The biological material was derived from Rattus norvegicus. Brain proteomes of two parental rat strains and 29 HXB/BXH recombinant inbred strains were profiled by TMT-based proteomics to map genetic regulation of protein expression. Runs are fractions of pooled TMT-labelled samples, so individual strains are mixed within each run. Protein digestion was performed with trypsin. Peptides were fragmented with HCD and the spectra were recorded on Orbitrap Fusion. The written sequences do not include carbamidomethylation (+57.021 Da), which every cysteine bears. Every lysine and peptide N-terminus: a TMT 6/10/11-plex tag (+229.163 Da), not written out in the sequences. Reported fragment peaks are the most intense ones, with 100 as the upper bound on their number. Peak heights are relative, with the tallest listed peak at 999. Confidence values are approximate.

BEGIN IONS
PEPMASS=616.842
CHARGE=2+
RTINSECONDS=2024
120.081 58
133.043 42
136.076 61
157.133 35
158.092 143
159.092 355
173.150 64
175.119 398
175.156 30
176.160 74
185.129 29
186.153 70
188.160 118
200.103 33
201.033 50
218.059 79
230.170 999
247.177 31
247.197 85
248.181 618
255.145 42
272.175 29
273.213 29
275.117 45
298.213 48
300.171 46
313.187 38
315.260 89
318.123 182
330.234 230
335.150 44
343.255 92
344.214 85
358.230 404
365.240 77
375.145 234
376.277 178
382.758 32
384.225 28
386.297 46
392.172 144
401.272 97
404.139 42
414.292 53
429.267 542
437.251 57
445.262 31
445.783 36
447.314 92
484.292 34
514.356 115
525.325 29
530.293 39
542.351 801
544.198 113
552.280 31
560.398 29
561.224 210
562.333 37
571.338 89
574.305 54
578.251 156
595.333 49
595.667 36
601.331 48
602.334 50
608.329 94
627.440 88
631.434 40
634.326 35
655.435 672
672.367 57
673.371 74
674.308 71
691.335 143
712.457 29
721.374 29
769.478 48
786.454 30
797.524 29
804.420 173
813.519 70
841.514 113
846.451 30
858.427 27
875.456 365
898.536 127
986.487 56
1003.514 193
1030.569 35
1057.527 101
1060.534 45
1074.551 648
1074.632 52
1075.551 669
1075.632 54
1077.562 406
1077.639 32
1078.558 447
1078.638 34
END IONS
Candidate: QALLWGCR
How sure: 0.99
Chemical formula: C52[13C]4H90N15[15N]O13S
Calculated mass: 1231.6699 Da
Intensity explained: 55%
Bond coverage: 7 of 7
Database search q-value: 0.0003
From protein: 1-phosphatidylinositol 4,5-bisphosphate phosphodiesterase beta-3 (Plcb3, Q99JE6)
Location: 350-357
Organism: Rattus norvegicus
Peak annotations:
- 230.170: intact tag
- 542.351: b3
- 655.435: b4
- 429.267: b2
- 358.230: b1
- 175.119: y1
- 875.456: y7
- 159.092: imm. W
- 375.145: y3-17
- 330.234: a1
- 561.224: y4-17
- 318.123: y2-17
- 804.420: y6
- 578.251: y4
- 392.172: y3
- 691.335: y5
- 158.092: y1-17
- 898.536: b6
- 514.356: a3
- 841.514: b5
- 401.272: a2
- 608.329: prec-17(2+)
- 627.440: a4
- 218.059: internal GC
- 674.308: y5-17
- 813.519: a5
- 298.213: internal ALL
- 300.171: internal LW
- 335.150: y2
- 133.043: imm. C(cam)
- 404.139: internal WGC
- 157.133: internal AL-28
- 484.292: internal ALLW
- 525.325: b3-17
- 185.129: internal AL
- 272.175: internal LW-28
- 858.427: y7-17